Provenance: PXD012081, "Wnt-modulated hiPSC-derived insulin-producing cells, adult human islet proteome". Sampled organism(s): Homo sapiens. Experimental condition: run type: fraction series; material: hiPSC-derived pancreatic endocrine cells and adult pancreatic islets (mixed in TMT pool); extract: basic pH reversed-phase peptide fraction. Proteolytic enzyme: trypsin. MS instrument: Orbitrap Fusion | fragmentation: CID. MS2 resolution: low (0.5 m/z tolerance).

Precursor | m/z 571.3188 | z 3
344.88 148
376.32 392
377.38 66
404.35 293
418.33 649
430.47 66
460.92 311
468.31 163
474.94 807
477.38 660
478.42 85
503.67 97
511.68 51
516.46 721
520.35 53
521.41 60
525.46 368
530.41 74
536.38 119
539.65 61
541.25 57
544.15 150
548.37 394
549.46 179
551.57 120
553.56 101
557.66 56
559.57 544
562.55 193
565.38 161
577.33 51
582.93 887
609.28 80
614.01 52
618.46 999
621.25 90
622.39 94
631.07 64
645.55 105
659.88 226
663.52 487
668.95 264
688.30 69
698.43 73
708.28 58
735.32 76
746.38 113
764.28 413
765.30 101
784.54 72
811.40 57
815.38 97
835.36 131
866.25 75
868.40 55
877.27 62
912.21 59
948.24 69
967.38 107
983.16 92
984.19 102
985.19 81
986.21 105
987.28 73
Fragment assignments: 376.32 = y1 +K(tmt), 477.38 = y2 +T, 548.37 = y3 +A, 663.52 = y4 +D, 541.25 = y8^2+, 468.31 = b2 +(tmt)-TH, 688.30 = b4 +YG, 344.88 = b4^2+, 835.36 = b5 +F, 418.33 = b5^2+, 474.94 = b6^2+ +L, 525.46 = b7^2+ +T, 582.93 = b8^2+ +D, 618.46 = b9^2+ +A, 668.95 = b10^2+ +T, 530.41 = y3-H2O, 516.46 = b7-H2O^2+, 659.88 = b10-H2O^2+, 565.38 = precursor-H2O^3+, 377.38 = y1 isotope, 478.42 = y2 isotope, 549.46 = y3 isotope
Assignment: (tmt)-THYGFLTDATK(tmt)
Estimated probability: 99%
Modifications: a TMT 6/10/11-plex tag on the N-terminus and a TMT 6/10/11-plex tag on K11
Formula: C73[13C]8H124N16[15N]2O22
Calculated mass: 1710.9347 Da
Mass error: -0.1 ppm
Cleavages seen: 9 of 10
Source protein: FRAS1-related extracellular matrix protein 2 (FREM2, Q5SZK8)